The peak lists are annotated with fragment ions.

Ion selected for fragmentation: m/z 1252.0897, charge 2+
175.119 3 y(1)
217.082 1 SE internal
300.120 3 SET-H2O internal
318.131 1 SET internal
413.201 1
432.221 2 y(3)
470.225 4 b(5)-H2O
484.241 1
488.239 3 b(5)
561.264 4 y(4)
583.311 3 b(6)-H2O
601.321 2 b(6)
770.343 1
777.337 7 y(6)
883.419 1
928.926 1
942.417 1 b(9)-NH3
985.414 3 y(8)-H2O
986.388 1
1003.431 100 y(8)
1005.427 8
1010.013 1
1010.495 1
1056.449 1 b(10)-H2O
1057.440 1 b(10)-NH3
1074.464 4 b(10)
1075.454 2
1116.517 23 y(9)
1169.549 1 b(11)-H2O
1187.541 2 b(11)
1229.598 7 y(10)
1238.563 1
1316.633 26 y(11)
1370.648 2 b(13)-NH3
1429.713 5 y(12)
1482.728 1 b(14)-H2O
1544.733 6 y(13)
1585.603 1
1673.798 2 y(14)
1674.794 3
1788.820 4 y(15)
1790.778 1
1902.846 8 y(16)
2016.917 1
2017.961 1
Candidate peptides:
1. AVSETINDEDISLLPESEEQER: confident
Modifications: none | Chemical formula: C103H167N27O45 | Mass error: +1.6 ppm | Explained intensity: 89% | From protein: U3 small nucleolar ribonucleoprotein protein MPP10 (MPHOSPH10, O00566) | Precursor neutral mass: 2502.165 Da | Order taken from the database: A1-T5, P15-E16, S17-E18, Q20-E21

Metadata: In terms of species, the sample is from Homo sapiens. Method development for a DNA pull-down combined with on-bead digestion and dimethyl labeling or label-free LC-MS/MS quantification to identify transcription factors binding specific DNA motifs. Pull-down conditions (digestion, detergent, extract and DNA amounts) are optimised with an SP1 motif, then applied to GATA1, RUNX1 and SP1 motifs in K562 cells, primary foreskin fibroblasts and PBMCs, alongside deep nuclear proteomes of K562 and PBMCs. Peptide fragmentation: HCD.